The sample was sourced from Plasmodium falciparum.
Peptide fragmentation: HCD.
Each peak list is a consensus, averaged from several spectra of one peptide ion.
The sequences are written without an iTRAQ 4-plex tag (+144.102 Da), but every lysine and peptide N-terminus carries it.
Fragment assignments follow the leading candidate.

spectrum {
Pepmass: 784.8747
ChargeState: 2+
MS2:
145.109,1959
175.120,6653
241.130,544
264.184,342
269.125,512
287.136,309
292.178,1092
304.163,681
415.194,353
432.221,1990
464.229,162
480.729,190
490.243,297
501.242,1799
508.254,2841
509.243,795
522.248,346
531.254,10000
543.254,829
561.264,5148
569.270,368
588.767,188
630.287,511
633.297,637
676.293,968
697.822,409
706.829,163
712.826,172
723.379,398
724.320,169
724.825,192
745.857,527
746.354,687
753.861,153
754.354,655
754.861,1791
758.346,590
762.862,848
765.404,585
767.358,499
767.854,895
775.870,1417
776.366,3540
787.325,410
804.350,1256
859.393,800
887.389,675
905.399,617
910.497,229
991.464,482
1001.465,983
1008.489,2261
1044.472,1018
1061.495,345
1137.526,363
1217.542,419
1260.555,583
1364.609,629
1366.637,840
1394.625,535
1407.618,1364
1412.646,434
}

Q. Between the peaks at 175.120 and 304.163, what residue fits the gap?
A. Subtraction gives 129.043, which matches the residue mass of glutamate (E) (129.043).

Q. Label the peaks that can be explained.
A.
m/z 175.120: y1 +R
m/z 304.163: y2 +E
m/z 432.221: y3 +Q
m/z 561.264: y4 +E
m/z 676.293: y5 +D
m/z 804.350: y6 +Q
m/z 480.729: y7^2 +R
m/z 1061.495: y8 +T
m/z 531.254: y8^2
m/z 588.767: y9^2 +D
m/z 292.178: b1 +F
m/z 508.254: b3 +TD
m/z 765.404: b5 +TR
m/z 1008.489: b7 +QD
m/z 1137.526: b8 +E
m/z 569.270: b8^2
m/z 633.297: b9^2 +Q
m/z 1394.625: b10 +E
m/z 697.822: b10^2
m/z 287.136: y2-NH3
m/z 415.194: y3-NH3
m/z 543.254: y4-H2O
m/z 787.325: y6-NH3
m/z 1044.472: y8-NH3
m/z 522.248: y8-H2O^2
m/z 1260.555: y10-NH3
m/z 630.287: y10-H2O^2
m/z 490.243: b3-H2O
m/z 991.464: b7-NH3
m/z 264.184: a1
m/z 1366.637: a10
m/z 775.870: precursor-H2O^2
m/z 776.366: precursor-NH3^2
m/z 501.242: DTRQ internal
m/z 145.109: cleaved tag

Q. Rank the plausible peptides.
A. FTDTRQDEQER - firm, 99%